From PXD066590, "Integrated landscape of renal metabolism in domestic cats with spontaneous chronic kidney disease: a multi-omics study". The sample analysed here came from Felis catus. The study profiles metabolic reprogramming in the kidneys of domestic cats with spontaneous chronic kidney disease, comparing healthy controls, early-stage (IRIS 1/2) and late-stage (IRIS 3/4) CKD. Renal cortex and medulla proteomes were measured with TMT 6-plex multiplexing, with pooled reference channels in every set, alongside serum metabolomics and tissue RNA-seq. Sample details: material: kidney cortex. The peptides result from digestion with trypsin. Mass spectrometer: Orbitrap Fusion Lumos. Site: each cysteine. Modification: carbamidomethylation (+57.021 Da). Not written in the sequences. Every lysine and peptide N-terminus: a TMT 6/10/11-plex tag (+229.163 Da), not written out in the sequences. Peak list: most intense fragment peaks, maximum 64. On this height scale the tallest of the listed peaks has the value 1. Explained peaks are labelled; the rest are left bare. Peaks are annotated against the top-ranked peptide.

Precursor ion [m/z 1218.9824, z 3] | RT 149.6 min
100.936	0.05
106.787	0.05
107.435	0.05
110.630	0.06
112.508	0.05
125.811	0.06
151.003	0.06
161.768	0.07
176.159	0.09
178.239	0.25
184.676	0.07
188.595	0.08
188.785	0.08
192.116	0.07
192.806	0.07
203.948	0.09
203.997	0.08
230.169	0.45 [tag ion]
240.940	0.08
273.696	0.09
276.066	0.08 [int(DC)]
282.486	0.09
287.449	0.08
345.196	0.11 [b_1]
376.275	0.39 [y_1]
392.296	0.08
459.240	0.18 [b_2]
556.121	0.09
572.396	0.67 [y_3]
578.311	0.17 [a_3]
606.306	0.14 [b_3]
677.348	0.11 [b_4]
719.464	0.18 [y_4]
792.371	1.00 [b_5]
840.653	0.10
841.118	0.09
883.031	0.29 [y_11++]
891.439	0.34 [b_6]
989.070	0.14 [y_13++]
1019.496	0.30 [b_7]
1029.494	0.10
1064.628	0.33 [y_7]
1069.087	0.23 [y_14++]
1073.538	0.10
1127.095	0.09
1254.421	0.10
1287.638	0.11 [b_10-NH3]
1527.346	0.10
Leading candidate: DNFADVQVSVVDCPDLTKEPFTFPVK (near certain, 99%)
Modified residues: only the fixed ones
Backbone bonds with an ion: 14 of 25
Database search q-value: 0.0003
Protein match: Chromosome 11 open reading frame 54 (CD1H11orf54, A0ABI7XIT2)
Protein's organism: Felis catus
Measured neutral mass: 3653.925 Da